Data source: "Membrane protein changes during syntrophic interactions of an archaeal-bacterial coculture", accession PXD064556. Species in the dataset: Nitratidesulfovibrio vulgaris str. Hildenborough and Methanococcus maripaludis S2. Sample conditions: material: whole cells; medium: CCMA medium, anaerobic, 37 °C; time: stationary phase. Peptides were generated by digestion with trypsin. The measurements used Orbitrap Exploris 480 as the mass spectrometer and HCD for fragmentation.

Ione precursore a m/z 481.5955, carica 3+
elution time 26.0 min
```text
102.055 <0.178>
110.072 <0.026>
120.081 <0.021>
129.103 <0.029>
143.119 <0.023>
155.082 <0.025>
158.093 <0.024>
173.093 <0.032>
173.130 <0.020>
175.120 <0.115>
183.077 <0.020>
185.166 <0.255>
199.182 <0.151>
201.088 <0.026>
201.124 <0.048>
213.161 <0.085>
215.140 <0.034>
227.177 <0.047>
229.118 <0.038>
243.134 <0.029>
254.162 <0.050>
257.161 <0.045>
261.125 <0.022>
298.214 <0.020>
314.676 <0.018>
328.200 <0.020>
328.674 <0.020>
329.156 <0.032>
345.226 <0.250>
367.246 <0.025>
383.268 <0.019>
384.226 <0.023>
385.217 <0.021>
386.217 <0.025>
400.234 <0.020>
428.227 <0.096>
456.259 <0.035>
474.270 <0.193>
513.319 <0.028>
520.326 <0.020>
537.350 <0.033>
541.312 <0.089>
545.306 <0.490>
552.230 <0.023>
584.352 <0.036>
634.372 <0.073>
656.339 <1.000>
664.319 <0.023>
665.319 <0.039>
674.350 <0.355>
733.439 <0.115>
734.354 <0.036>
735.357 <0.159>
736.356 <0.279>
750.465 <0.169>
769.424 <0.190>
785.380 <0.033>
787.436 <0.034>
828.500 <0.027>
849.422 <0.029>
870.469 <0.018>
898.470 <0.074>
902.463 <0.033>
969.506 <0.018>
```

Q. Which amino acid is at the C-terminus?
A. R (arginine).

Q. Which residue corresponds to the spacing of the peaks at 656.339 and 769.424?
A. It works out to 113.085, which fits leucine or isoleucine (L/I) (residue mass 113.084).

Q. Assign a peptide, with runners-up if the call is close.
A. GRDVLDIEAEGIR (firm)

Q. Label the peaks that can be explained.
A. E immonium at 102.055; y1-NH3 at 158.093; int EA-CO at 173.093; y1 at 175.120; int EA-H2O at 183.077; int VL-CO at 185.166; int EA at 201.088; int LD-CO at 201.124; int VL at 213.161; int IE-CO at 215.140; int LD at 229.118; int IE at 243.134; y3-NH3 at 328.200; b6^2 at 328.674; b3 at 329.156; y3 at 345.226; b7^2 at 385.217; a4 at 400.234; b4 at 428.227; y4-H2O at 456.259; y4 at 474.270; a5 at 513.319; b5 at 541.312; y5 at 545.306; b6 at 656.339; y6 at 674.350; b7 at 769.424; y7 at 787.436; a8 at 870.469; b8 at 898.470; y8 at 902.463; b9 at 969.506

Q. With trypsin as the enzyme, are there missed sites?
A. The number of missed sites is 1: after R2.

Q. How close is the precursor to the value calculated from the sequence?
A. The error is +8.4 ppm, given a calculated m/z of 481.5914.

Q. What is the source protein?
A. Carbohydrate isomerase, KpsF/GutQ family (DVU_0160, Q72FQ3, Nitratidesulfovibrio vulgaris), residues 15 to 27.